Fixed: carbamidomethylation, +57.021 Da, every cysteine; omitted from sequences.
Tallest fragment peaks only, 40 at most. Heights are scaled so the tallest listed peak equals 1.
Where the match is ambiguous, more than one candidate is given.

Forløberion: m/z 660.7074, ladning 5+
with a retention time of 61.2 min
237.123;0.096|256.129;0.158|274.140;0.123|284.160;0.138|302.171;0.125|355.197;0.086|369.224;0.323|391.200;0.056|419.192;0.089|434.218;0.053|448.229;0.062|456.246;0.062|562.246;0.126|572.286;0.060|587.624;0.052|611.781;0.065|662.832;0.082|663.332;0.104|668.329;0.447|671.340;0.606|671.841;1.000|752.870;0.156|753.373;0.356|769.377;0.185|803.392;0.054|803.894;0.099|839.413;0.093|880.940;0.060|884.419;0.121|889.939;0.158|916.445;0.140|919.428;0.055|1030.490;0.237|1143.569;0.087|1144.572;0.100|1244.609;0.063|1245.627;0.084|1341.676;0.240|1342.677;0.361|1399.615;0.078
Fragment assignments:
369.224,y3 +PPR
884.419,y16++
355.197,b4
611.781,b12++
1030.490,y18-H2O++
1399.615,b26-H2O++
Interpretation: VPASVHACGLDDYFPADKIHSGESDFDPPR
Reliability: 60%
Other candidates: anything else (prob. 40%)
Looks chimeric with: SITATYPTLNFTPHQMR, charge 3, m/z 660.00; its peaks: b3 302.171, y3 434.218, y5 668.329, y6 769.377, y7 916.445, y9 1143.569, y11 1341.676

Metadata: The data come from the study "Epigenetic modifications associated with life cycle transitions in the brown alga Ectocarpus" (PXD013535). Species: Ectocarpus siliculosus. Experimental condition: strain: Ec32; material: histones from isolated nuclei; extract: acid-extracted histones, SDS-PAGE gel band, protease digest. The protein sample was treated with trypsin for digestion. These are HCD spectra acquired on Q Exactive HF-X.